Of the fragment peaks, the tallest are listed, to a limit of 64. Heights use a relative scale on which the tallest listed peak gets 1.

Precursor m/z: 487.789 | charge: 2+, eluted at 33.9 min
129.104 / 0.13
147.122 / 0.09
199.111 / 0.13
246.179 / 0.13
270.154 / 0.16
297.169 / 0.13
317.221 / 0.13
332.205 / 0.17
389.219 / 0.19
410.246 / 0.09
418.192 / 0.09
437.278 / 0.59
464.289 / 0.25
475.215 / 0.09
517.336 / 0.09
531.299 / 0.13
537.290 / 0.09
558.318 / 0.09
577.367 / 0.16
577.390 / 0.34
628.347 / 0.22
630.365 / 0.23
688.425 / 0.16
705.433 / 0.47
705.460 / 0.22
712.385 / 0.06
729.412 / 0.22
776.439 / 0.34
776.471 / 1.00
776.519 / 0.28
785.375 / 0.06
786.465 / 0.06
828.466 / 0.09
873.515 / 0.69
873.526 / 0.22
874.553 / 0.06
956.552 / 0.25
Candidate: TPAQLFAVK - confident
Theoretical neutral mass: 973.5597 Da; Explained intensity: 61%; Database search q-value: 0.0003; Order not shown by the fragments: none
Matched peaks: 129.104 (y1-H2O), 199.111 (b2), 246.179 (y2), 270.154 (b3), 317.221 (y3), 389.219 (int(QLF)), 410.246 (int(PAQL)), 437.278 (y8++), 464.289 (y4), 577.367 (y5), 628.347 (int(PAQLFA)), 688.425 (y6-NH3), 705.433 (y6), 712.385 (b7-NH3), 729.412 (b7), 776.471 (y7), 828.466 (b8), 873.515 (y8)

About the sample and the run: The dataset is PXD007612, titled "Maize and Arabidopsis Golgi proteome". Species in the dataset: Arabidopsis thaliana and Zea mays. Digestion: trypsin. Note that the instrument was TripleTOF 5600.